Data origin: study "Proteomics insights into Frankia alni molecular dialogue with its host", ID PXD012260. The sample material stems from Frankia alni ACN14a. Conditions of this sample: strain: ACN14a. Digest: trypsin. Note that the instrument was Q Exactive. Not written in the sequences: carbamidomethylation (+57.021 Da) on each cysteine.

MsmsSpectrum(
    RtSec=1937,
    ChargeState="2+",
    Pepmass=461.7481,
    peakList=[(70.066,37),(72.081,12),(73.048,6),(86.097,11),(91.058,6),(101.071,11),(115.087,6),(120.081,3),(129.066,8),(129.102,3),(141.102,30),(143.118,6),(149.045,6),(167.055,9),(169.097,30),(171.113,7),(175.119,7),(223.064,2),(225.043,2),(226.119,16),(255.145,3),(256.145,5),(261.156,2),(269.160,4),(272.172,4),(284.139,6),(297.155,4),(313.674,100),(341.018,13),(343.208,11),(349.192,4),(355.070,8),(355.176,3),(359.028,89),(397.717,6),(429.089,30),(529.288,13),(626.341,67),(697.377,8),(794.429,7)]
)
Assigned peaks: 175.12: y(1) +R; 272.17: y(2) +P; 343.21: y(3) +A; 529.29: y(4) +W; 626.34: y(5) +P; 313.67: y(5)(2+); 697.38: y(6) +A; 349.19: y(6)(2+); 794.43: y(7) +P; 397.72: y(7)(2+); 129.07: b(2) +GA; 226.12: b(3) +P; 297.16: b(4) +A; 255.15: y(2)-NH3; 101.07: a(2); 269.16: a(4); 141.10: int AP-CO; 169.10: int AP; 256.15: int PW-CO; 284.14: int PW; 355.18: int APW; 70.07: P immonium
Suggested sequence: GAPAPWAPR
Chance of being right: 0.99
Mods: none
Elemental formula: C43H63N13O10
Share of listed intensity explained: 63%
Cleavages seen: 7 of 8
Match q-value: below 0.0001
Organism: Frankia alni
Observed mass: 921.482 Da
Residues the ladder does not order: G1-A2